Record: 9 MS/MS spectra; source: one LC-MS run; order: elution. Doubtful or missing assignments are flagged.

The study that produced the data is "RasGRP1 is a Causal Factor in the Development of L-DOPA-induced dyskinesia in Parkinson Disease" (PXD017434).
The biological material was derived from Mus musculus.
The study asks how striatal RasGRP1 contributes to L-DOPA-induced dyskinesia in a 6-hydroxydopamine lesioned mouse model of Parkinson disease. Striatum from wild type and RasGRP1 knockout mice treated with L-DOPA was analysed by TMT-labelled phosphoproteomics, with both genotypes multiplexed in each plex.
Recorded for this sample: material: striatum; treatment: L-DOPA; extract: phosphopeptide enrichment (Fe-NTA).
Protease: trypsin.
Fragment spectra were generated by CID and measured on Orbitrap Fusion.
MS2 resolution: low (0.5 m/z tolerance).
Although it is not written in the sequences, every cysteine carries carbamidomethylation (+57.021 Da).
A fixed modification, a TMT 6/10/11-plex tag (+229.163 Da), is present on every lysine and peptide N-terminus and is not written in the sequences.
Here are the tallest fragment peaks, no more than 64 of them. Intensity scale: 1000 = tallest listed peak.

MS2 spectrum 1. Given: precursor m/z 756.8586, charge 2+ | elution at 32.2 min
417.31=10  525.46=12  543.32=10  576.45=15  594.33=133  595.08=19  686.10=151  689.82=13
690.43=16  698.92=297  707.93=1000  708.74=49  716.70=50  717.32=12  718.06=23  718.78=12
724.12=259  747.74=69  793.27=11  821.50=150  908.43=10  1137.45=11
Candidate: GHTS[+79.9663]PCGMK (strong)
Error: -0.3 ppm
Peak assignments: b4-H3PO4 (594.33), precursor-H3PO4^2 (707.93), y4 (724.12), precursor-H2O^2 (747.74), y5 (821.50), b7-H3PO4 (908.43), b8 (1137.45)

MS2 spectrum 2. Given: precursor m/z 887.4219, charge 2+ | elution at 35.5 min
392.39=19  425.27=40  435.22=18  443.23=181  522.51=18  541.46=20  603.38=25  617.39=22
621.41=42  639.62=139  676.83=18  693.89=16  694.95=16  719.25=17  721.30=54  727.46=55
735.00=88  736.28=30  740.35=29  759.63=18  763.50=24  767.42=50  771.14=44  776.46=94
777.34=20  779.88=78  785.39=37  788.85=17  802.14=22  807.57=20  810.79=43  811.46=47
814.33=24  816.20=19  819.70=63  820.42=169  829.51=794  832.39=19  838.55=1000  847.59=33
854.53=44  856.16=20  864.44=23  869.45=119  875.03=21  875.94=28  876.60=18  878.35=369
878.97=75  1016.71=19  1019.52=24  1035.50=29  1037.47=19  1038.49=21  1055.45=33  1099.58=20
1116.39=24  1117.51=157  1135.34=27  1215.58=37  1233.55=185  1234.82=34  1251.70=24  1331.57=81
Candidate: GSS[+79.9663]PTHSATPVHTSV (strong)
Error: -0.3 ppm
Peak assignments: y4-H2O (425.27), y4 or b3-H3PO4 (443.23), y6-H2O (621.41), y6 (639.62), b5-H2O (721.30), b12^2 (735.00), y7 (740.35), b13-H2O^2 (776.46), b14-H3PO4^2 (779.88), y8 (811.46), precursor-H3PO4^2 (838.55), precursor-H2O^2 (878.35), y10 (1035.50), b9-H3PO4 (1037.47), b9-H2O (1117.51), b9 (1135.34), y12 (1233.55), b11 (1331.57)

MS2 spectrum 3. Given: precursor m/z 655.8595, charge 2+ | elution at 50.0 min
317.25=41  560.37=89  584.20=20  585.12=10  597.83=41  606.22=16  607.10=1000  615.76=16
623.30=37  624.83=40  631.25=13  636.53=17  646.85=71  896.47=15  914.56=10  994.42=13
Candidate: SPAVS[+79.9663]PSK (strong)
Error: -0.3 ppm
Peak assignments: b1 (317.25), y3 (560.37), b4 (584.20), b4 isotope (585.12), precursor-H3PO4^2 (607.10), precursor-H2O^2 (646.85), y7-H3PO4 (896.47)

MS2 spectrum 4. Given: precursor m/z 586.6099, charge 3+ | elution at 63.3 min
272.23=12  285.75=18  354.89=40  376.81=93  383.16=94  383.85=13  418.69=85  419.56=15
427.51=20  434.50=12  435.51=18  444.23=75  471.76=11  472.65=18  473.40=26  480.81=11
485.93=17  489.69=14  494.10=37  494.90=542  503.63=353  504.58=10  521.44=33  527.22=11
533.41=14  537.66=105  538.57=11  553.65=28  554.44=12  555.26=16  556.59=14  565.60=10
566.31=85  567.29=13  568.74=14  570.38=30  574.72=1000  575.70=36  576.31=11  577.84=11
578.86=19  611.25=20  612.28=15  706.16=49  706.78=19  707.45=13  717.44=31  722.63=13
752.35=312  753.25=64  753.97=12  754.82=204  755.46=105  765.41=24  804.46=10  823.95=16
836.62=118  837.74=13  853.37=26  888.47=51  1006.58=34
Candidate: DTASLSTTPSES[+79.9663]PR (strong); DTASLSTTPS[+79.9663]ESPR (very weak)
These differ only in where the modification sits.
Error: -0.3 ppm
Peak assignments for the leading candidate: y6^2 (376.81), b7-H2O^2 (444.23), b8-H2O^2 (494.90), b8^2 (503.63), y9^2 (521.44), b5 (717.44), y6 (752.35), y6 isotope (753.25), y7-H3PO4 (755.46), y7 (853.37), b8 (1006.58)

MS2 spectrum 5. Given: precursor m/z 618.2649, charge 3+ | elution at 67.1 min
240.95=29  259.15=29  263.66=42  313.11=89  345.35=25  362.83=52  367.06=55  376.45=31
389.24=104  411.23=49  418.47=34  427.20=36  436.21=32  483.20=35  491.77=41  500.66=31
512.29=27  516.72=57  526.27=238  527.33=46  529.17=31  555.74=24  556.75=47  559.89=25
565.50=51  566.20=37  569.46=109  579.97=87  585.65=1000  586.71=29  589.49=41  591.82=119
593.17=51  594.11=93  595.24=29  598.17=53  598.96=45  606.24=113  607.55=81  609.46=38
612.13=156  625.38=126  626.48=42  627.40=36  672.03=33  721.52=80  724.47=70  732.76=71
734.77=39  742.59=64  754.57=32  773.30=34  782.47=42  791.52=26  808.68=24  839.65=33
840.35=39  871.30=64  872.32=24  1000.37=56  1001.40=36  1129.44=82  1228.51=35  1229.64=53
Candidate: DS[+79.9663]DDEEEVVHVDR (very strong)
Error: +0.1 ppm
Peak assignments: y4^2 (263.66), y5^2 (313.11), b1 (345.35), y6^2 (362.83), y3 (389.24), b6^2 (500.66), b2 (512.29), y4 (526.27), y4 isotope (527.33), precursor-H3PO4^3 (585.65), y5 (625.38), y5 isotope (626.48), y6 (724.47), b11^2 (782.47), b5 (871.30), b5 isotope (872.32), b6 (1000.37), b6 isotope (1001.40), b7 (1129.44), b8 (1228.51), b9-H3PO4 (1229.64)

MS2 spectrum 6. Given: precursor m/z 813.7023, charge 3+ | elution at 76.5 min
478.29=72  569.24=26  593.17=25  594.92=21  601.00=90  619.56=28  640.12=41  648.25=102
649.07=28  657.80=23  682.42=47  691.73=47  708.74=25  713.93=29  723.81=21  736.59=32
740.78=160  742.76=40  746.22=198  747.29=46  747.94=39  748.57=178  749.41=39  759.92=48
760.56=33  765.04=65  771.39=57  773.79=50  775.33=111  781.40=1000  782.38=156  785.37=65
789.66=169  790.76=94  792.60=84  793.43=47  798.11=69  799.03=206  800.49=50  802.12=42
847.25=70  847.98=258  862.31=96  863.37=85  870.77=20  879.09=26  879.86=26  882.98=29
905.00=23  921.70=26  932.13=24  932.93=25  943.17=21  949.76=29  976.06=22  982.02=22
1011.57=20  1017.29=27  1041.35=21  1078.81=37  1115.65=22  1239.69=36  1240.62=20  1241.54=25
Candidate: S[+79.9663]M[+15.9949]SDPKPLS[+79.9663]PTADESSR (moderate); SM[+15.9949]S[+79.9663]DPKPLS[+79.9663]PTADESSR (very weak)
These differ only in where the modification sits.
Peak assignments for the leading candidate: y4 (478.29), y5 (593.17), b6^2 (601.00), b4-H3PO4 (648.25), b4-H3PO4 isotope (649.07), b9-H3PO4^2 (740.78), b4 (746.22), precursor-H3PO4^3 (781.40), b9^2 (789.66), y12^2 (799.03), y8 (862.31), y14^2 (905.00)

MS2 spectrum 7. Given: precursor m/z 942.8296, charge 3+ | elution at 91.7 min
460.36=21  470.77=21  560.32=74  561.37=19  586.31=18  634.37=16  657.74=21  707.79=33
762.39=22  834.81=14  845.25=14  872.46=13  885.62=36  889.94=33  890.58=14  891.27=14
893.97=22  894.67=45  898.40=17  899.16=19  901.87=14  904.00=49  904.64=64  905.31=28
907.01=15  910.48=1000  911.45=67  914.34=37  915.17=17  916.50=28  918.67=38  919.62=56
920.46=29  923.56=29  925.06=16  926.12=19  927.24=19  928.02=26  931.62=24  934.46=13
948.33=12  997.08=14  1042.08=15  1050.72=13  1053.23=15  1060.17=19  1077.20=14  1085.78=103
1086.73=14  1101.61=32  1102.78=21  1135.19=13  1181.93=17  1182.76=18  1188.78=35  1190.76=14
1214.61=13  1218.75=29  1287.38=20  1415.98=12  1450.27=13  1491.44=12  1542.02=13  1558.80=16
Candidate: TESVTSGPLSPEGSPSKS[+79.9663]PSK (moderate); TESVTSGPLSPEGSPS[+79.9663]KSPSK (very weak); TESVTSGPLSPEGS[+79.9663]PSKSPSK (very weak)
These differ only in where the modification sits.
Peak assignments for the leading candidate: b2 (460.36), y3 (560.32), y3 isotope (561.37), b12^2 (707.79), y10-H2O^2 (762.39), precursor-H3PO4^3 (910.48), y14-H3PO4^2 (919.62), b9 (1101.61), b9 isotope (1102.78), b10 (1188.78)

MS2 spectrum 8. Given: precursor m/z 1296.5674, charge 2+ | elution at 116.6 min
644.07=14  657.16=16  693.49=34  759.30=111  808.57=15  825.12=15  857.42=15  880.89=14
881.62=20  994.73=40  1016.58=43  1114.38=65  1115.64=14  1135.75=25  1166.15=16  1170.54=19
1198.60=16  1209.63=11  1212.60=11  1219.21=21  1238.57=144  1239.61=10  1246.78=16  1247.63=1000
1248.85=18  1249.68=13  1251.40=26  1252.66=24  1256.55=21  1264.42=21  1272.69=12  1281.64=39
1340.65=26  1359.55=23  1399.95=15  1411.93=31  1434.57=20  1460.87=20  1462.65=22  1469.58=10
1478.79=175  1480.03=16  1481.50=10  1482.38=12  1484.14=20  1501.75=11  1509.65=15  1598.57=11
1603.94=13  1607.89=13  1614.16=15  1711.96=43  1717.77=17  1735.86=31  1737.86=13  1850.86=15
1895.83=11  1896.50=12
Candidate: ES[+79.9663]ESDQEPEEEIGMTSEK (weak); ESES[+79.9663]DQEPEEEIGMTSEK (weak)
These differ only in where the modification sits.
Peak assignments for the leading candidate: y4 (693.49), b5-H3PO4 (759.30), y7 (994.73), b7-H3PO4 (1016.58), b7 (1114.38), precursor-H3PO4^2 (1247.63), y9 (1252.66), b9 (1340.65), y11 (1478.79), b12 (1711.96), y13 (1735.86)

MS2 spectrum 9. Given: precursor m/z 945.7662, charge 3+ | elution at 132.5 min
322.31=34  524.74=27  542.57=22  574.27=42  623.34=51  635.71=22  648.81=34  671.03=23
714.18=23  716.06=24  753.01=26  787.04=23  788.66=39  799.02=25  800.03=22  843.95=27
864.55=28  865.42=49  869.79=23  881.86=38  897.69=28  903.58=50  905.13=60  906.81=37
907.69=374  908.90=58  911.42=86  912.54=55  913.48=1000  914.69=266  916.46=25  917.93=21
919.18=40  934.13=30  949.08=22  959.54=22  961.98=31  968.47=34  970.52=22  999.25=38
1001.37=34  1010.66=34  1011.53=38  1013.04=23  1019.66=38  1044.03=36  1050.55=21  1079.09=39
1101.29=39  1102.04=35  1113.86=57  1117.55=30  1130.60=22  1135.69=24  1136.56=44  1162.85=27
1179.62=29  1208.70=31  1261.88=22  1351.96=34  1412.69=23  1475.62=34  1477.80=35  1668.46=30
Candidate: NVTESSSFS[+79.9663]GGDNPHVLYSPEFR (very weak); NVTESSS[+79.9663]FSGGDNPHVLYSPEFR (very weak); NVTES[+79.9663]SSFSGGDNPHVLYSPEFR (very weak); NVTESS[+79.9663]SFSGGDNPHVLYSPEFR (very weak)
These differ only in where the modification sits.
Peak assignments for the leading candidate: y2 (322.31), b15-H3PO4^2 (864.55), y7 (911.42), y7 isotope (912.54), b7-H2O (916.46), b17-H3PO4^2 (970.52), b17^2 (1019.66), b18^2 (1101.29), y9-NH3 (1130.60), b21-H3PO4^2 (1208.70), b12 (1477.80)